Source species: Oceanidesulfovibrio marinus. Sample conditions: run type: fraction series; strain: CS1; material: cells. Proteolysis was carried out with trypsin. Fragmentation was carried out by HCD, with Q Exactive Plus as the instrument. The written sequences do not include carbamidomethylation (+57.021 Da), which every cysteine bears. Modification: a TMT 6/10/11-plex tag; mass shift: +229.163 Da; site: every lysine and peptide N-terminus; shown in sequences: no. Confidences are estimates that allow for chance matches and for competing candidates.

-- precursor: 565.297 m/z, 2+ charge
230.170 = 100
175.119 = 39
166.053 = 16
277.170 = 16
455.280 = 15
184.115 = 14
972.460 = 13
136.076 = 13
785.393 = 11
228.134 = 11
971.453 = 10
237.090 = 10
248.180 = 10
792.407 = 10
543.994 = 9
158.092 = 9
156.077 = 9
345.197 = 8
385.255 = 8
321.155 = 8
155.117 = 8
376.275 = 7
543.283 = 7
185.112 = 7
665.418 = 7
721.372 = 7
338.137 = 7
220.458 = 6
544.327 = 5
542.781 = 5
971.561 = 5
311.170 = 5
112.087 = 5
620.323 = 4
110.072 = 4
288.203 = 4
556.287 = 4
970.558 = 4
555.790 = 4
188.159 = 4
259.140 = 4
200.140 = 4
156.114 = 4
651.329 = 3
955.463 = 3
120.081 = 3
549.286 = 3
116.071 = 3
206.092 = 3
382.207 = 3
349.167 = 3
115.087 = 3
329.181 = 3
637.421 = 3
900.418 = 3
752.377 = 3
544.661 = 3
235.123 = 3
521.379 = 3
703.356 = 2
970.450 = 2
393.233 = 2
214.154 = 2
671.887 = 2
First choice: DGFATAYR (confidence 99%)
Chemical formula: C48[13C]4H77N12[15N]O15
Backbone bonds with an ion: 6 of 7
Protein match: UDP-N-acetylenolpyruvoylglucosamine reductase (murB, A0ABX6NE71)
Observed mass: 1128.579 Da
Peak labels: 112.087 = imm R-NH3; 120.081 = imm F; 136.076 = imm Y; 158.092 = y1-NH3; 175.119 = y1; 230.170 = tag ion; 321.155 = y2-NH3; 345.197 = b1; 549.286 = b3; 556.287 = prec-H2O^2; 620.323 = b4; 703.356 = b5-H2O; 721.372 = b5; 785.393 = y7; 792.407 = b6; 955.463 = b7